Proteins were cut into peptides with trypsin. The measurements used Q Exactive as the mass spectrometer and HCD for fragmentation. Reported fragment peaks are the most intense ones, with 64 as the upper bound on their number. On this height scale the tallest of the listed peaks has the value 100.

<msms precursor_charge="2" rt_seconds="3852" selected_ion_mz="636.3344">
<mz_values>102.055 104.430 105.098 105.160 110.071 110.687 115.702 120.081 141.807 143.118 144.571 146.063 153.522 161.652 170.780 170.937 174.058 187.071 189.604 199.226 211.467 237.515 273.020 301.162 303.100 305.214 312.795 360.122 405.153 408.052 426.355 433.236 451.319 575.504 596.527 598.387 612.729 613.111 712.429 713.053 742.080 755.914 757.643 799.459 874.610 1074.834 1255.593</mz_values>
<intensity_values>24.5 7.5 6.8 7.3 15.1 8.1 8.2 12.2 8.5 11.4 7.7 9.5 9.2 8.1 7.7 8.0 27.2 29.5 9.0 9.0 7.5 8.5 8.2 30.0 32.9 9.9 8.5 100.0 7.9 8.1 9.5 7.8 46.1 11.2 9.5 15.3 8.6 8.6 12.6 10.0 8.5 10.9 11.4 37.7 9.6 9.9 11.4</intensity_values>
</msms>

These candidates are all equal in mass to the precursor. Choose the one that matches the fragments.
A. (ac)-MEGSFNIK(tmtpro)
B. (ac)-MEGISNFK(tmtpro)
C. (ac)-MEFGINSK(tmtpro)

Final answer: B, (ac)-MEGISNFK(tmtpro). Matching the b and y ions to the spectrum gives 4 for A, 7 for B and 3 for C.

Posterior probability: 99%
Ions assigned:
immonium E	102.06
immonium F	120.08
a1	146.06
b1	174.06
int(EG)	187.07
b2	303.10
cleaved tag	305.21
b3	360.12
y1	451.32
y2	598.39
y3	712.43
y4	799.46